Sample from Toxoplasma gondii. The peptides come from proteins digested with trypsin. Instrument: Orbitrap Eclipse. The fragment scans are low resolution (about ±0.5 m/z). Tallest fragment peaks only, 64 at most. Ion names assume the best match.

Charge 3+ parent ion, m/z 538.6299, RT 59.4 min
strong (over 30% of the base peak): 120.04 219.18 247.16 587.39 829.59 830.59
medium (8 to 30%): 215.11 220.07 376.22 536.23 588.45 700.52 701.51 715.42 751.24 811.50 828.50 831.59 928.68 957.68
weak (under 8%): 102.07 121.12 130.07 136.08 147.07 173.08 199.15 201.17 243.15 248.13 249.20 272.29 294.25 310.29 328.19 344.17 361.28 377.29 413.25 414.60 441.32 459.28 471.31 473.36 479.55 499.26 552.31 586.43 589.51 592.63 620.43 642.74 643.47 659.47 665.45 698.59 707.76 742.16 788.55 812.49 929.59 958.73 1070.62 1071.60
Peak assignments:
272.29,y2 +PR
471.31,y4 +AK
586.43,y5 +D
715.42,y6 +E
828.50,y7 +L
957.68,y8 +E
479.55,y8++
1070.62,y9 +L
536.23,y9++
592.63,y10++ +L
751.24,y13++ +SET
201.17,b2 +LS
811.50,y7-NH3
413.25,b4-H2O
173.08,a2
812.49,y7-NH3 iso1
958.73,y8 iso1
1071.60,y9 iso1
Potential peptides:
- LSETLLELEDAKPR (90%)
PTMs: none; Chemical formula: C70H120N18O25; Monoisotopic mass: 1612.8672 Da; Explained intensity: 17%; Backbone bonds with an ion: 10 of 13; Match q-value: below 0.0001; Species: Toxoplasma gondii; Measured neutral mass: 1612.868 Da